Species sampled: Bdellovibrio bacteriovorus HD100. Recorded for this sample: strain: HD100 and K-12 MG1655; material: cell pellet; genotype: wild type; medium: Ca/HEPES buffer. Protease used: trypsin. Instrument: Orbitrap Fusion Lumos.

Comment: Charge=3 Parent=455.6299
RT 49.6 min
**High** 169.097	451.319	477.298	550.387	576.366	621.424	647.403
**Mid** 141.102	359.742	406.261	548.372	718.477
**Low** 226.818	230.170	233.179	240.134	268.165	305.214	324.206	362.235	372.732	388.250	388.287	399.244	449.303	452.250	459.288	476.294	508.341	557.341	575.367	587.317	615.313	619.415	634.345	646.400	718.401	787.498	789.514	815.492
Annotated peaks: 451.32 [y1 +K[TMTpro]], 550.39 [y2 +V], 621.42 [y3 +A], 718.48 [y4 +P], 359.74 [y4++], 789.51 [y5 +A], 406.26 [b1 +[TMTpro]-T], 477.30 [b2 +A], 576.37 [b3 +V], 647.40 [b4 +A], 815.49 [b6 +PA], 459.29 [b2-H2O], 449.30 [a2], 548.37 [a3], 787.50 [a6], 141.10 [int AP-CO], 169.10 [int AP], 240.13 [int APA], 268.17 [int VAP], 305.21 [tag ion]
Matches:
1. [TMTpro]-TAVAPAVK[TMTpro] - 99%
Modifications: a TMTpro tag on the N-terminus and a TMTpro tag on K8
Formula: C50[13C]14H111N11[15N]4O16
Matched intensity: 90%
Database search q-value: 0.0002
Protein match: DUF3108 domain-containing protein (Bd1501, Q6MMX2)
Residues: 100-107
Measured neutral mass: 1363.868 Da